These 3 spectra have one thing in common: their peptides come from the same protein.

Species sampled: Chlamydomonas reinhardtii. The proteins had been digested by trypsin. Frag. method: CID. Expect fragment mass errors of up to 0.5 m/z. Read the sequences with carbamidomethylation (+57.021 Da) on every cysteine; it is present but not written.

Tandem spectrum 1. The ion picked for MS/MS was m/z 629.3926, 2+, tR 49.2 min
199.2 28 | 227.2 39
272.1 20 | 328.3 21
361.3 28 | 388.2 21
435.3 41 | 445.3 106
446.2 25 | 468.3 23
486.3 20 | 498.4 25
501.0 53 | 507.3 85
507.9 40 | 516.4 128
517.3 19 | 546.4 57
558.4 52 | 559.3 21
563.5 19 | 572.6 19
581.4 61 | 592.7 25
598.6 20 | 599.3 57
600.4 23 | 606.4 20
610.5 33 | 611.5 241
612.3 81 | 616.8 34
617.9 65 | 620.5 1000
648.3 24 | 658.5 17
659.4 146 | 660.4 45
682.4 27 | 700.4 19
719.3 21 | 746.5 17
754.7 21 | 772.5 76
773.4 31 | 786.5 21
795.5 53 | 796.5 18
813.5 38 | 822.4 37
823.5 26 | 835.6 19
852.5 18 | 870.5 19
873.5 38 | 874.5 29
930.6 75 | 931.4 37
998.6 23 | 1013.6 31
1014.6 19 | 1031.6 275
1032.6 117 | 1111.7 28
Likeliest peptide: LLTGTLTLGQLK - very strong
Peak assignments:
199.2 28 (a2) | 227.2 39 (b2)
272.1 20 (?) | 328.3 21 (b3)
361.3 28 (?) | 388.2 21 (y3)
435.3 41 (?) | 445.3 106 (y4)
446.2 25 (y4 isotope) | 468.3 23 (b5-H2O)
486.3 20 (b5) | 498.4 25 (?)
501.0 53 (?) | 507.3 85 (y10-H2O 2+)
507.9 40 (?) | 516.4 128 (y10 2+)
517.3 19 (?) | 546.4 57 (?)
558.4 52 (y5) | 559.3 21 (y5 isotope)
563.5 19 (?) | 572.6 19 (?)
581.4 61 (b6-H2O) | 592.7 25 (?)
598.6 20 (?) | 599.3 57 (b6)
600.4 23 (b6 isotope) | 606.4 20 (?)
610.5 33 (?) | 611.5 241 (?)
612.3 81 (?) | 616.8 34 (?)
617.9 65 (?) | 620.5 1000 (precursor-H2O 2+)
648.3 24 (?) | 658.5 17 (?)
659.4 146 (y6) | 660.4 45 (y6 isotope)
682.4 27 (b7-H2O) | 700.4 19 (b7)
719.3 21 (?) | 746.5 17 (?)
754.7 21 (?) | 772.5 76 (y7)
773.4 31 (y7 isotope) | 786.5 21 (?)
795.5 53 (b8-H2O) | 796.5 18 (?)
813.5 38 (b8) | 822.4 37 (?)
823.5 26 (?) | 835.6 19 (?)
852.5 18 (?) | 870.5 19 (b9)
873.5 38 (y8) | 874.5 29 (?)
930.6 75 (y9) | 931.4 37 (y9 isotope)
998.6 23 (b10) | 1013.6 31 (y10-H2O)
1014.6 19 (?) | 1031.6 275 (y10)
1032.6 117 (y10 isotope) | 1111.7 28 (b11)

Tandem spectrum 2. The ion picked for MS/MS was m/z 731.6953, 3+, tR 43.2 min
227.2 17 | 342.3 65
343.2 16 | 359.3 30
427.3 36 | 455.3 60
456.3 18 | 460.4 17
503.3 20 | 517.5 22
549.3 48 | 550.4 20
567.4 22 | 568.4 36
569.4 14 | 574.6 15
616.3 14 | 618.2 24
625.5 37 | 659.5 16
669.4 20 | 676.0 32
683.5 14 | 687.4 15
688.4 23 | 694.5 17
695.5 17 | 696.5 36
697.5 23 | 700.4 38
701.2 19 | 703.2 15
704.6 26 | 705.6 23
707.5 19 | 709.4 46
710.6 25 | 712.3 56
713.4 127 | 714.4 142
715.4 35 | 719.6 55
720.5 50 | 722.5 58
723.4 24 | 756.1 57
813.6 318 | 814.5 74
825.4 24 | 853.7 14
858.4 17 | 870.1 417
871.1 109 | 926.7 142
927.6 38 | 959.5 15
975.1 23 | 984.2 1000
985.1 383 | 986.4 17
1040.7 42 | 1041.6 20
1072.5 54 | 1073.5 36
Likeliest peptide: IIDIIDCTGSGDVDTSRVEK - very strong
Peak assignments:
227.2 17 (?) | 342.3 65 (b3)
343.2 16 (?) | 359.3 30 (?)
427.3 36 (?) | 455.3 60 (b4)
456.3 18 (b4 isotope) | 460.4 17 (?)
503.3 20 (?) | 517.5 22 (?)
549.3 48 (?) | 550.4 20 (?)
567.4 22 (?) | 568.4 36 (b5)
569.4 14 (b5 isotope) | 574.6 15 (?)
616.3 14 (?) | 618.2 24 (?)
625.5 37 (y12 2+) | 659.5 16 (?)
669.4 20 (?) | 676.0 32 (y13 2+)
683.5 14 (?) | 687.4 15 (?)
688.4 23 (?) | 694.5 17 (?)
695.5 17 (?) | 696.5 36 (?)
697.5 23 (?) | 700.4 38 (?)
701.2 19 (?) | 703.2 15 (?)
704.6 26 (?) | 705.6 23 (?)
707.5 19 (?) | 709.4 46 (?)
710.6 25 (?) | 712.3 56 (?)
713.4 127 (?) | 714.4 142 (?)
715.4 35 (?) | 719.6 55 (y6)
720.5 50 (?) | 722.5 58 (?)
723.4 24 (?) | 756.1 57 (y14 2+)
813.6 318 (y15 2+) | 814.5 74 (?)
825.4 24 (b7-H2O) | 853.7 14 (?)
858.4 17 (?) | 870.1 417 (y16 2+)
871.1 109 (?) | 926.7 142 (y17 2+)
927.6 38 (?) | 959.5 15 (?)
975.1 23 (?) | 984.2 1000 (y18 2+)
985.1 383 (?) | 986.4 17 (?)
1040.7 42 (y19 2+) | 1041.6 20 (?)
1072.5 54 (?) | 1073.5 36 (?)

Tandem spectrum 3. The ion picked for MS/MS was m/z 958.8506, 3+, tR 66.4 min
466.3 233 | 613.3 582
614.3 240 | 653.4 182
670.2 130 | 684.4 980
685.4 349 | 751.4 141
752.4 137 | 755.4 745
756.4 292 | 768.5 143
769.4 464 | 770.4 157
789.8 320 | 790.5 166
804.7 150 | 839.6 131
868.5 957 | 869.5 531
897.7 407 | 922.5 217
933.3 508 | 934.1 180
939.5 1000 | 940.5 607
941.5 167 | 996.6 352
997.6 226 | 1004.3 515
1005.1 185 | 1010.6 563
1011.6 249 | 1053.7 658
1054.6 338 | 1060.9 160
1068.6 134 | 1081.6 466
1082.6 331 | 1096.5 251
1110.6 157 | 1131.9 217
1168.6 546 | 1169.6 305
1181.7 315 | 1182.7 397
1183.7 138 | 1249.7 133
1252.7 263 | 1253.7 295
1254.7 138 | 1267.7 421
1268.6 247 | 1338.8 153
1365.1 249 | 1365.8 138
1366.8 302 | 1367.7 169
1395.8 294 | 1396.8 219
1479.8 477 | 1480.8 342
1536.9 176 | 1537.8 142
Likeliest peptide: NTAAGLAAVVAAADAVIGAVDGGALAAFYGVK - very strong
Peak assignments:
466.3 233 (y4) | 613.3 582 (y5)
614.3 240 (y5 isotope) | 653.4 182 (b8-NH3)
670.2 130 (b8 or y14 2+) | 684.4 980 (y6)
685.4 349 (y6 isotope) | 751.4 141 (b9-H2O)
752.4 137 (?) | 755.4 745 (y7)
756.4 292 (y7 isotope) | 768.5 143 (?)
769.4 464 (b9) | 770.4 157 (b9 isotope)
789.8 320 (?) | 790.5 166 (?)
804.7 150 (y17 2+ or b19 2+) | 839.6 131 (?)
868.5 957 (y8 or b10) | 869.5 531 (?)
897.7 407 (y19 2+) | 922.5 217 (b11-NH3 or y9-NH3)
933.3 508 (y20 2+) | 934.1 180 (?)
939.5 1000 (y9 or b11) | 940.5 607 (?)
941.5 167 (?) | 996.6 352 (y10)
997.6 226 (y10 isotope) | 1004.3 515 (y22 2+ or b24 2+)
1005.1 185 (?) | 1010.6 563 (b12)
1011.6 249 (b12 isotope) | 1053.7 658 (y23 2+ or y11)
1054.6 338 (?) | 1060.9 160 (b25 2+)
1068.6 134 (?) | 1081.6 466 (b13)
1082.6 331 (b13 isotope) | 1096.5 251 (b26 2+)
1110.6 157 (?) | 1131.9 217 (b27 2+)
1168.6 546 (y12) | 1169.6 305 (y12 isotope)
1181.7 315 (?) | 1182.7 397 (?)
1183.7 138 (?) | 1249.7 133 (b15-H2O or y13-H2O)
1252.7 263 (?) | 1253.7 295 (?)
1254.7 138 (?) | 1267.7 421 (y13 or b15)
1268.6 247 (?) | 1338.8 153 (y14)
1365.1 249 (b31 2+) | 1365.8 138 (?)
1366.8 302 (b16) | 1367.7 169 (b16 isotope)
1395.8 294 (y15) | 1396.8 219 (y15 isotope)
1479.8 477 (b17) | 1480.8 342 (b17 isotope)
1536.9 176 (b18) | 1537.8 142 (b18 isotope)

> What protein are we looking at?
tripeptidyl-peptidase II (CHLRE_16g675350v5, A0A2K3CVF8).

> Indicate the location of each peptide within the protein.
IIDIIDCTGSGDVDTSRVEK (148-167), LLTGTLTLGQLK (1137-1148), NTAAGLAAVVAAADAVIGAVDGGALAAFYGVK (1257-1288).

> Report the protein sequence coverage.
In residues: 64 of 1492, or 4%.